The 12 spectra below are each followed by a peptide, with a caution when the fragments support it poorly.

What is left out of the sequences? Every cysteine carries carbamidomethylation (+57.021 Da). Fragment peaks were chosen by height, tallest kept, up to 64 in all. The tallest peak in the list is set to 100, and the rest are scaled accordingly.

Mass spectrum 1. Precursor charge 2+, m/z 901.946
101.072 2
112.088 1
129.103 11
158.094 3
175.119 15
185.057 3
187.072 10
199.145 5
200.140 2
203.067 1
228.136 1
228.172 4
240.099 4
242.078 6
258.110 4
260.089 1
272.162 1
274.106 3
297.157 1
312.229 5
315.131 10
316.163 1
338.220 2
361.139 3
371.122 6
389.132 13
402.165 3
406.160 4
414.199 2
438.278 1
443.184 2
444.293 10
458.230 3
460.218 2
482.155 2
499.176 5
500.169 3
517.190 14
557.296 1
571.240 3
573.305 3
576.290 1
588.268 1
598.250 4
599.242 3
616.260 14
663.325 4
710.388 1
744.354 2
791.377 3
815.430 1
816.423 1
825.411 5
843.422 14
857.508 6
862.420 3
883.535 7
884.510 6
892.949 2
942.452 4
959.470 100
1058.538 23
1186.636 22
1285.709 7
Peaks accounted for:
959.470 → y9
1058.538 → y10
1186.636 → y11
175.119 → y1
843.422 → b8
517.190 → b5
616.260 → b6
389.132 → b4
187.072 → internal GE
315.131 → internal GEQ
1285.709 → y12
242.078 → b3-H2O
371.122 → b4-H2O
825.411 → b8-H2O
499.176 → b5-H2O
228.172 → internal VK
598.250 → b6-H2O
663.325 → y6
258.110 → internal EQ
942.452 → y9-NH3
240.099 → internal EQ-H2O
158.094 → y1-NH3
862.420 → y8
402.165 → internal SGEQ
500.169 → b5-NH3
791.377 → y7
361.139 → a4
274.106 → internal SGE
185.057 → b2-H2O
200.140 → internal QV-CO
101.072 → immonium Q
414.199 → internal GEQV
744.354 → b7
297.157 → internal PAQ
815.430 → a8
112.088 → immonium R-NH3
228.136 → internal QV
203.067 → b2
588.268 → a6
260.089 → b3
576.290 → y5
ID: DSGEQVKVPAQSGASWR with an M+1 precursor (almost certain)
PTMs: none

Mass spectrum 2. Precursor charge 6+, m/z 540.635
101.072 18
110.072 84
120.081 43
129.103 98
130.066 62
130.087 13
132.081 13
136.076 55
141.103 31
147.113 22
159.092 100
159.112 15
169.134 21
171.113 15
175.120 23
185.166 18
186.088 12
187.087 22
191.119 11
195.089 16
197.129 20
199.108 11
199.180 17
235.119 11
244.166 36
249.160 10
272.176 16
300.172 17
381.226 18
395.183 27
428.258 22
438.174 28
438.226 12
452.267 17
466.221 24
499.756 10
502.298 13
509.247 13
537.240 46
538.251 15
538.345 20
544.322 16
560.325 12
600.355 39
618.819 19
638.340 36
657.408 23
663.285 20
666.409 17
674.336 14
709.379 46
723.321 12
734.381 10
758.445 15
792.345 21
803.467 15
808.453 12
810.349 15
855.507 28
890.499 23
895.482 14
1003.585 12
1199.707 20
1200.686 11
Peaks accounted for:
159.092 → immonium W
110.072 → immonium H
136.076 → immonium Y
120.081 → immonium F
600.355 → y10²⁺
175.120 → y1
890.499 → y7
538.345 → y4
1199.707 → y10
101.072 → immonium Q
300.172 → b2
666.409 → y5
272.176 → a2
758.445 → y13²⁺
803.467 → y6
674.336 → b11²⁺
502.298 → y8²⁺
1003.585 → y8
560.325 → y14³⁺
ID: IWAFHHIEQGQVIYSTKPVISHQHLIR with an M+1 precursor (highly likely)
PTMs: none

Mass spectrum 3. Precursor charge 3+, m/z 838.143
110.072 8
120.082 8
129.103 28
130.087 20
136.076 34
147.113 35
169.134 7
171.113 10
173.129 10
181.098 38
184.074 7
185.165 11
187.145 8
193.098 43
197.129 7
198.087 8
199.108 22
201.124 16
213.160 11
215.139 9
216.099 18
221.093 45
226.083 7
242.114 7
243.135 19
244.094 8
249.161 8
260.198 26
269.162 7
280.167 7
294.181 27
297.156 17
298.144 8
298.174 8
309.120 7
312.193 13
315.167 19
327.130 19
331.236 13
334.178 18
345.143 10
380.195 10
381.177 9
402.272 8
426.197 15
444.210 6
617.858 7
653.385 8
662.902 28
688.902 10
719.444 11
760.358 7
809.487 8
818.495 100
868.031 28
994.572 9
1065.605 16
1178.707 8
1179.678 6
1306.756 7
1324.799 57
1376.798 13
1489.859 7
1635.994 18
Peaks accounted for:
818.495 → y16²⁺
1324.799 → y13
221.093 → b2
193.098 → a2
181.098 → internal PT-H2O
147.113 → y1
136.076 → immonium Y
662.902 → y13²⁺
868.031 → y17²⁺
129.103 → y1-H2O
294.181 → internal PTL-H2O
260.198 → y2
199.108 → internal PT
130.087 → y1-NH3
315.167 → internal NTV
327.130 → internal ENT-H2O
243.135 → internal IE
1635.994 → y16
216.099 → internal NT
334.178 → b3
297.156 → internal NTV-H2O
201.124 → internal TV
331.236 → y3
312.193 → internal PTL
185.165 → internal VL-CO
213.160 → internal VL
719.444 → y14²⁺
345.143 → internal ENT
171.113 → internal PT-CO
173.129 → internal TV-CO
215.139 → internal TL
809.487 → y16-H2O²⁺
187.145 → internal TL-CO
402.272 → y4
244.094 → internal EN
198.087 → internal NT-H2O
169.134 → internal VP-CO
760.358 → b7-NH3
197.129 → internal VP
226.083 → internal EN-H2O
444.210 → internal ENTV
ID: GYIENTVVPTLPSSVRPSVLAALK with an M+1 precursor (about even) or GYIEN[Deamidated]TVVPTLPSSVRPSVLAALK (less likely)

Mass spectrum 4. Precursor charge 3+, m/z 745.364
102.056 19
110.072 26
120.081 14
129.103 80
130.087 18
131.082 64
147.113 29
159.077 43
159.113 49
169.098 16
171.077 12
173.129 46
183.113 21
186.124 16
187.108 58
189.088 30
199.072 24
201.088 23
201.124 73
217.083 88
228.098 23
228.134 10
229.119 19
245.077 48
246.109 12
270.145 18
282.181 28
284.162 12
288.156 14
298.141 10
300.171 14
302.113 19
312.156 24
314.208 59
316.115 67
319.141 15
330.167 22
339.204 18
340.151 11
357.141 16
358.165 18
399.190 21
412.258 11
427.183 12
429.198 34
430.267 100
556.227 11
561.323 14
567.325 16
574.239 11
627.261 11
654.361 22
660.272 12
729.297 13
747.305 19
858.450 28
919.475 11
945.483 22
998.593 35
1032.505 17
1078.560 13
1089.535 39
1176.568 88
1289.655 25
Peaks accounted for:
430.267 → y4
1176.568 → y12
129.103 → y1-H2O
316.115 → internal DEA
187.108 → b2
159.113 → a2
1089.535 → y11
429.198 → internal IDEA
147.113 → y1
282.181 → b3-H2O
858.450 → y8
110.072 → immonium H
1289.655 → y13
312.156 → internal LSE-H2O
654.361 → y6
945.483 → y9
330.167 → internal LSE
102.056 → immonium E
130.087 → y1-NH3
270.145 → internal SLS-H2O
1032.505 → y10
169.098 → b2-H2O
567.325 → y5
120.081 → immonium F
288.156 → internal SLS
284.162 → internal PSV
412.258 → y4-H2O
ID: VSLSEIDEAISGSSGFSHPSVK with an M+1 precursor (highly likely)
PTMs: none

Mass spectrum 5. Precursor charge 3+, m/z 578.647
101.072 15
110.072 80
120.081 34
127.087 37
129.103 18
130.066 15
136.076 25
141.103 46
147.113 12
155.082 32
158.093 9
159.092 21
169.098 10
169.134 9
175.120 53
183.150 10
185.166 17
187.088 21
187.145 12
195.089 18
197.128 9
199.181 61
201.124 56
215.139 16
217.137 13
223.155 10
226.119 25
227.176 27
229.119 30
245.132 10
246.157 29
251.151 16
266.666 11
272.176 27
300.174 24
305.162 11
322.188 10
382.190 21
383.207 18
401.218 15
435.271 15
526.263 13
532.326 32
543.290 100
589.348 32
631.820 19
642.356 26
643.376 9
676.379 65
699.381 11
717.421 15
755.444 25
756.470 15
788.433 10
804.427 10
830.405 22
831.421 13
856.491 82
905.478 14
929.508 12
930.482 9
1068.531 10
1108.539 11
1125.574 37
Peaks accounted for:
110.072 → immonium H
676.379 → y6
199.181 → a2
175.120 → y1
1125.574 → y10
120.081 → immonium F
532.326 → y4
589.348 → y5
227.176 → b2
136.076 → immonium Y
382.190 → internal MLH
631.820 → y11²⁺
101.072 → immonium Q
435.271 → y3
905.478 → y8
526.263 → y9-NH3²⁺
266.666 → y4²⁺
305.162 → y2-NH3
1108.539 → y10-NH3
322.188 → y2
804.427 → y7
158.093 → y1-NH3
ID: ILMLHGYTQSGPLFR with an M+1 precursor (almost certain)
PTMs: none

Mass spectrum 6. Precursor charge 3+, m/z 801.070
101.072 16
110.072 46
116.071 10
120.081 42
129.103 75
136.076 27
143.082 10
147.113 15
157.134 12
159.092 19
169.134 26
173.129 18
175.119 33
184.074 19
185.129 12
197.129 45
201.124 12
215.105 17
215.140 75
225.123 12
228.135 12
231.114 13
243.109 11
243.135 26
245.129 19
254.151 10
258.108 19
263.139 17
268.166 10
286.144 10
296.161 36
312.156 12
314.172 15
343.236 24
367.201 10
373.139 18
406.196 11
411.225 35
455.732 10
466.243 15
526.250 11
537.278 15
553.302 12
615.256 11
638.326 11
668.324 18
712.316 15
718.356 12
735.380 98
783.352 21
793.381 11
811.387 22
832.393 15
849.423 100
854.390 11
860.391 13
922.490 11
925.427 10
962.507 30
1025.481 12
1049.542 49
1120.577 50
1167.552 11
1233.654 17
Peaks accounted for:
849.423 → y7
735.380 → y6
215.140 → a2
1120.577 → y10
1049.542 → y9
197.129 → internal PV
296.161 → b3-H2O
411.225 → internal DPVV
175.119 → y1
962.507 → y8
136.076 → immonium Y
243.135 → b2
169.134 → internal PV-CO
811.387 → b8
258.108 → internal AAD
173.129 → internal SI-CO
373.139 → internal AADD
215.105 → internal VD
1233.654 → y11
101.072 → immonium Q
712.316 → b7
537.278 → y4
314.172 → b3
466.243 → y3
832.393 → y7-NH3
225.123 → b2-H2O
1025.481 → b10
157.134 → internal IA-CO
185.129 → internal IA
718.356 → y6-NH3
553.302 → internal PVVDAA
228.135 → internal IN
312.156 → internal DPV
201.124 → internal SI
615.256 → b6
1167.552 → b12
638.326 → y5
793.381 → b8-H2O
367.201 → b4-H2O
143.082 → internal AA
ID: EIAADDPVVDAAIASINPTAYQR with an M+1 precursor (almost certain)
PTMs: none

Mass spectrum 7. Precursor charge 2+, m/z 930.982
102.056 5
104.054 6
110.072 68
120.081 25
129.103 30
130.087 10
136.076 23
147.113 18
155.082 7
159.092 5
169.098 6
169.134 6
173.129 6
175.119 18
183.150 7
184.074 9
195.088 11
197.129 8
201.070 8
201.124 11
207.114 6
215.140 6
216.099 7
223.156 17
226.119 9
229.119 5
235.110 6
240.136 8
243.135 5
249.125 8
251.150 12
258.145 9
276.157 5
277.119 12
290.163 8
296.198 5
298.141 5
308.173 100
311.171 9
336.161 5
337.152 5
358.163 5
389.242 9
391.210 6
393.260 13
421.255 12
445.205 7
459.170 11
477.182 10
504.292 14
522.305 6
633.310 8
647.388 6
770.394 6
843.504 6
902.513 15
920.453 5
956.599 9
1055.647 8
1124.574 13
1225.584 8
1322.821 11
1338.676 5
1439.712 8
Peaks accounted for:
308.173 → b3
110.072 → immonium H
129.103 → y1-H2O
120.081 → immonium F
147.113 → y1
223.156 → internal HI-CO
504.292 → b5-H2O
393.260 → a4
251.150 → internal HI
421.255 → b4
201.124 → internal SI
195.088 → internal GH
130.087 → y1-NH3
258.145 → y2-H2O
389.242 → y3
633.310 → y5
290.163 → b3-H2O
1225.584 → y11
1439.712 → y13
197.129 → internal IT-H2O
173.129 → internal SI-CO
207.114 → internal FS-CO
522.305 → b5
215.140 → internal IT
235.110 → internal FS
102.056 → immonium E
358.163 → internal IED
229.119 → internal DL
1338.676 → y12
276.157 → y2
920.453 → y8
243.135 → internal IE
ID: IGHITLTGFSSIEDLEK with an M+1 precursor (highly likely)
PTMs: none

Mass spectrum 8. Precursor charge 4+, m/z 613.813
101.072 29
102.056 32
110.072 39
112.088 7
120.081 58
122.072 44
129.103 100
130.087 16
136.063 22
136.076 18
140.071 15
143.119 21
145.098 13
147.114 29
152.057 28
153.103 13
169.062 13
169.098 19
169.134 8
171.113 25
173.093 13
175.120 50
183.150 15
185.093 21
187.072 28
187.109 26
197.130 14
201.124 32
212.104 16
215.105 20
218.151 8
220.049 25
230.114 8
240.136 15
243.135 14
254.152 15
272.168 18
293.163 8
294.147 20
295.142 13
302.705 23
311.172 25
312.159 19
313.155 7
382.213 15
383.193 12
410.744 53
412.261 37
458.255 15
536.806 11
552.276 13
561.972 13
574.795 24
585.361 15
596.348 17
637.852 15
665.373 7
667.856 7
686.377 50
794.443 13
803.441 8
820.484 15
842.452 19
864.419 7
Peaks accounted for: none made
ID: no reliable match

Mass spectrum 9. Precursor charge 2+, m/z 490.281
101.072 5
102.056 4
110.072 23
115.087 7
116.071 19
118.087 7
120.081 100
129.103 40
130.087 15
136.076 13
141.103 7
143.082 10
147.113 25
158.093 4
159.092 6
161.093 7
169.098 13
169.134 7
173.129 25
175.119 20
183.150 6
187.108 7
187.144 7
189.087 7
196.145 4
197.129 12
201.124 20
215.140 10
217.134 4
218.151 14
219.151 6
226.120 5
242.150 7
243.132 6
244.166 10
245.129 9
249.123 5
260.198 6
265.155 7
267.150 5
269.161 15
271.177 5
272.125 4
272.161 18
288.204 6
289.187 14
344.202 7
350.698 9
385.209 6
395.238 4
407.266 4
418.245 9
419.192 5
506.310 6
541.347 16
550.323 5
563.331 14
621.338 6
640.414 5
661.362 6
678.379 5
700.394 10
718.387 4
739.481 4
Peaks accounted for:
120.081 → immonium F
129.103 → y1-H2O
147.113 → y1
130.087 → y1-NH3
189.087 → b2
161.093 → a2
260.198 → y2
661.362 → y5-NH3
385.209 → internal IQE[Methyl]
678.379 → y5
419.192 → internal QE[Methyl]F
550.323 → y4
267.150 → y4-NH3²⁺
101.072 → immonium Q
407.266 → y3
ID: STIQE[Methyl]FLK (about even)

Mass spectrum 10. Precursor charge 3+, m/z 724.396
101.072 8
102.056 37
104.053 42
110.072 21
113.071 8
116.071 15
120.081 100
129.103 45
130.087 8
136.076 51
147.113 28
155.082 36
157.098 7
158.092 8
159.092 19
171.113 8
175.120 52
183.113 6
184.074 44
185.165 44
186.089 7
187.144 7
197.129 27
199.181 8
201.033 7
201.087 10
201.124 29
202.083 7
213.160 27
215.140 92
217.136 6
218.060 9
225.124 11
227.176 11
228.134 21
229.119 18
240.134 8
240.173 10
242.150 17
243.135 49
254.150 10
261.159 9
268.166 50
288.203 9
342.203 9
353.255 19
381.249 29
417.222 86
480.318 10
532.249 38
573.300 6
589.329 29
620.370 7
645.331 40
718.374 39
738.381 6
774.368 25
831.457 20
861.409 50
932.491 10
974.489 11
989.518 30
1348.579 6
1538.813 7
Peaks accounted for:
175.120 → y1
185.165 → a2
104.053 → immonium M
718.374 → y6
102.056 → immonium E
989.518 → y9
589.329 → y5
213.160 → b2
831.457 → y7
254.150 → internal VGP
342.203 → internal LVE
288.203 → y2
158.092 → y1-NH3
620.370 → b7-H2O
ID: LVGPASILVEAMGTLETEALR with an M+1 precursor (highly likely)
PTMs: none

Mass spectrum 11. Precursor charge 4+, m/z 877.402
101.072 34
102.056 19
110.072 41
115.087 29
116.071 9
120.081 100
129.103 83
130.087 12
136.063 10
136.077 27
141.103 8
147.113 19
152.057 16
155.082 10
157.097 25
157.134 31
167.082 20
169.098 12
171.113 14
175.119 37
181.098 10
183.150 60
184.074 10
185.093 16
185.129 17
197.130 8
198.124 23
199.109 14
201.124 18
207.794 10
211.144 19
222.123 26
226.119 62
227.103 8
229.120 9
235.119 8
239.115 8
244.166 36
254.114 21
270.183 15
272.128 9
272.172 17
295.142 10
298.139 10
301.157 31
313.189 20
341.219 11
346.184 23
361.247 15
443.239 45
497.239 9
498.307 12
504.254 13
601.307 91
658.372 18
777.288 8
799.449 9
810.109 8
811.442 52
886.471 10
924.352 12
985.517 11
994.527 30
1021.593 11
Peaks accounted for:
120.081 → immonium F
129.103 → y1-H2O
110.072 → immonium H
101.072 → immonium Q
994.527 → y18²⁺
147.113 → y1
361.247 → y3
498.307 → y4
924.352 → b10-H3PO4
130.087 → y1-NH3
985.517 → y18-H2O²⁺
886.471 → y16-H2O²⁺
777.288 → b9-H3PO4
ID: GNS[Phospho]M[Oxidation]SSGSAFPSSPQPTTASNSPFHHTLVHTIK with an M+1 precursor (less likely) or GNSM[Oxidation]SSGSAFPSSPQPTTASNS[Phospho]PFHHTLVHTIK with an M+1 precursor (less likely) or GNSM[Oxidation]S[Phospho]SGSAFPSSPQPTTASNSPFHHTLVHTIK with an M+1 precursor (less likely) or GNSM[Oxidation]SSGSAFPSS[Phospho]PQPTTASNSPFHHTLVHTIK with an M+1 precursor (less likely)

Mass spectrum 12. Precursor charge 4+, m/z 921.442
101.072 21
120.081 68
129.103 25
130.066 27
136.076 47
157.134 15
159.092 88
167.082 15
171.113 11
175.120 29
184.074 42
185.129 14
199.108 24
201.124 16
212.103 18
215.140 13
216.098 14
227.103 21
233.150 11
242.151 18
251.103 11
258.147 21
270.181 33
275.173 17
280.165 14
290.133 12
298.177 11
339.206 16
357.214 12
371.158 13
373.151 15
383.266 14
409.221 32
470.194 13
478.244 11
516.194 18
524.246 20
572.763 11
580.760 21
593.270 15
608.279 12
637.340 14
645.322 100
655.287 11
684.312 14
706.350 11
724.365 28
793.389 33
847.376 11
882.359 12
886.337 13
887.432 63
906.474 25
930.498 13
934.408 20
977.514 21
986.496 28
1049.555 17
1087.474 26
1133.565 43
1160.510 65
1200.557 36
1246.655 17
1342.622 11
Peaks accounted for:
645.322 → y6
159.092 → immonium W
120.081 → immonium F
1160.510 → y11
136.076 → immonium Y
270.181 → b3
129.103 → y1-H2O
258.147 → y2-NH3
101.072 → immonium Q
580.760 → y11²⁺
934.408 → y9
516.194 → internal PESSD
275.173 → y2
339.206 → internal LQP
373.151 → internal DWA
383.266 → b4
280.165 → internal LSP-H2O
371.158 → internal DPTG
930.498 → b9
357.214 → internal GVLS
171.113 → b2
847.376 → y8
298.177 → internal LSP
ID: LGVLSPDFTPNYTNEFLDWALQPESSDPTGDQK with an M+1 precursor (more likely than not) or LGVLSPDFTPNYTN[Deamidated]EFLDWALQPESSDPTGDQK (less likely) or LGVLSPDFTPN[Deamidated]YTNEFLDWALQPESSDPTGDQK (less likely)

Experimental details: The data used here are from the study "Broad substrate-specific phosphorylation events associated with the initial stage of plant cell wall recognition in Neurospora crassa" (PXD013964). Sample species: Neurospora crassa. Proteins were proteolysed with trypsin. Tandem mass spectra were obtained on Q Exactive.